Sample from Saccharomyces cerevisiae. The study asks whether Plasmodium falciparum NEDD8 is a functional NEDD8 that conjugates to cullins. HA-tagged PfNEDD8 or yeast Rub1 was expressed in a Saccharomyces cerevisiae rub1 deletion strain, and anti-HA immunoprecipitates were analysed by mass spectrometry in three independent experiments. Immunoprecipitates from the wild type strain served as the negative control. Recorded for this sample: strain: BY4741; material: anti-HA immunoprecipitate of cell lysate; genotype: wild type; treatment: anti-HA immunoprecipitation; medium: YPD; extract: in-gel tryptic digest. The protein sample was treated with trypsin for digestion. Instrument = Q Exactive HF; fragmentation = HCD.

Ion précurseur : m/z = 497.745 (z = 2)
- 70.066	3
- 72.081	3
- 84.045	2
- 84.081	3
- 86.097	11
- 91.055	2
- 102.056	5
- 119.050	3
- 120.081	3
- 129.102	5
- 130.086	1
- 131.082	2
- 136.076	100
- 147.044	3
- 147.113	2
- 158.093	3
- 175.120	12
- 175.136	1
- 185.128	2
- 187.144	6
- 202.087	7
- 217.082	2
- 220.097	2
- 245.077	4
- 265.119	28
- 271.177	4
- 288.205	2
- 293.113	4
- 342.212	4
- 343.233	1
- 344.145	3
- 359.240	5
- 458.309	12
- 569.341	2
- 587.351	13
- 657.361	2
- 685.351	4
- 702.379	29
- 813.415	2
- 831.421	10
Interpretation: EYDIDALR
Posterior probability: 70%
Alternative assignments: YEDIDALR, 25%
The peaks leave doubt about the order of one residue pair.
Neutral mass: 993.475 Da
Annotation, assuming the first: 136.076 (imm. Y) | 702.379 (y6) | 265.119 (a2) | 587.351 (y5) | 175.120 (y1) | 86.097 (imm. L/I) | 102.056 (a1) | 359.240 (y3) | 293.113 (b2) | 685.351 (y6-NH3) | 271.177 (y2-NH3) | 342.212 (y3-NH3) | 158.093 (y1-NH3) | 344.145 (internal DID) | 84.045 (imm. E-H2O) | 288.205 (y2) | 185.128 (internal AL) | 569.341 (y5-H2O)